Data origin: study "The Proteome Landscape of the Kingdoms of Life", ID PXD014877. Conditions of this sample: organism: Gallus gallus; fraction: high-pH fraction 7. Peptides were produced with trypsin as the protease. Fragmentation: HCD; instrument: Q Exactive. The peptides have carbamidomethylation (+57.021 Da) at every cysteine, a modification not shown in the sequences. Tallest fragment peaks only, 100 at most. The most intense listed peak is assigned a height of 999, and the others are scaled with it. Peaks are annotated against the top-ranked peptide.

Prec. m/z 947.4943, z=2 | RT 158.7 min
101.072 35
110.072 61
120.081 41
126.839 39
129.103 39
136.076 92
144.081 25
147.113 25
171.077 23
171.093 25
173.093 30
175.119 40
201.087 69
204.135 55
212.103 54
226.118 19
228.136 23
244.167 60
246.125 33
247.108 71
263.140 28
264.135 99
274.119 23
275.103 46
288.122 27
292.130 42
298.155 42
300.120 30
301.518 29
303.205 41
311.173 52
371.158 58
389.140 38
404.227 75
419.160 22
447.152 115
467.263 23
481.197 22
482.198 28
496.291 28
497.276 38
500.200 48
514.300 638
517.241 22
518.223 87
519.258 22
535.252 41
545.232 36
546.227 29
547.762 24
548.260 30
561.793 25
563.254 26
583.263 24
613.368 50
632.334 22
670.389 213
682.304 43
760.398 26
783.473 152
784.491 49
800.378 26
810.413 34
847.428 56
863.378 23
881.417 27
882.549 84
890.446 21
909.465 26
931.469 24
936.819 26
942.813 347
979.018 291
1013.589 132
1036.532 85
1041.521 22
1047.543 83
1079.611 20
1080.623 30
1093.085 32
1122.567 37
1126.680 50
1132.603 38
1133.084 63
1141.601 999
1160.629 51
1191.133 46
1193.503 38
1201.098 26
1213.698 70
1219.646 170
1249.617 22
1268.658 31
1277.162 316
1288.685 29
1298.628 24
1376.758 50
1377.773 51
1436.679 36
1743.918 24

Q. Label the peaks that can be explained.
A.
| m/z | ion |
|---|---|
| 129.10 | y1-H2O |
| 136.08 | imm(Y) |
| 147.11 | y1 |
| 173.09 | a2 |
| 201.09 | b2 |
| 204.14 | y2 |
| 288.12 | b3 |
| 303.21 | y3 |
| 311.17 | int VPN |
| 371.16 | b4-H2O |
| 481.20 | int STEY |
| 497.28 | y5-NH3 |
| 500.20 | b5-H2O |
| 514.30 | y5 |
| 613.37 | y6 |
| 670.39 | y7 |
| 783.47 | y8 |
| 863.38 | b8-H2O |
| 882.55 | y9 |
| 1013.59 | y10 |
| 1213.70 | y12 |
| 1376.76 | y13 |
| 1377.77 | y13 13C |

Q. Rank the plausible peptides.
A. AESTEYSIMVIGVPNVGK
Chance of being right: 0.90
Other candidates: none in contention